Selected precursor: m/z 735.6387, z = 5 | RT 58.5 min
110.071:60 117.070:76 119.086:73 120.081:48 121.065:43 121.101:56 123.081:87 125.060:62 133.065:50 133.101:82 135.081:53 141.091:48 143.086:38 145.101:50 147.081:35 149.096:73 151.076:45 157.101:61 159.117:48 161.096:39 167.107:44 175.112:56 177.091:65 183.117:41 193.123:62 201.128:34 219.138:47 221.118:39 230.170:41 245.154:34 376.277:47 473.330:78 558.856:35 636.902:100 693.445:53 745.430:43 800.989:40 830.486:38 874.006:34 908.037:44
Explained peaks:
376.28: y1 +K[+229.1629]
473.33: y2 +P
830.49: y11++
874.01: y12++ +S
558.86: b6++
636.90: b8++ +VG
693.45: b9++ +I
800.99: b11++ +TN
908.04: b13++ +VD
230.17: whole tag
Match: [+229.1629]-VK[+229.1629]ISTEVGITNVDLSTVDK[+229.1629]DQSIAPK[+229.1629] (fairly confident)
PTMs: a TMT 6/10/11-plex tag on the N-terminus, a TMT 6/10/11-plex tag on K2, a TMT 6/10/11-plex tag on K19 and a TMT 6/10/11-plex tag on K26; Chemical formula: C151[13C]16H285N35[15N]4O51; Theoretical neutral mass: 3673.1325 Da; Backbone bonds with an ion: 9 of 25; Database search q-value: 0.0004; Neutral mass: 3673.157 Da

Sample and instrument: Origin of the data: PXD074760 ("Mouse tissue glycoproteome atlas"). Sample source (organism): Mus musculus. Recorded for this sample: strain: C57BL/6N; material: small intestine; extract: glycopeptide enriched (ZIC-HILIC); sex: 5 male and 5 female mice plus pooled reference in one TMT set. Enzyme: trypsin. Acquisition details: instrument Orbitrap Exploris 240, fragmentation HCD.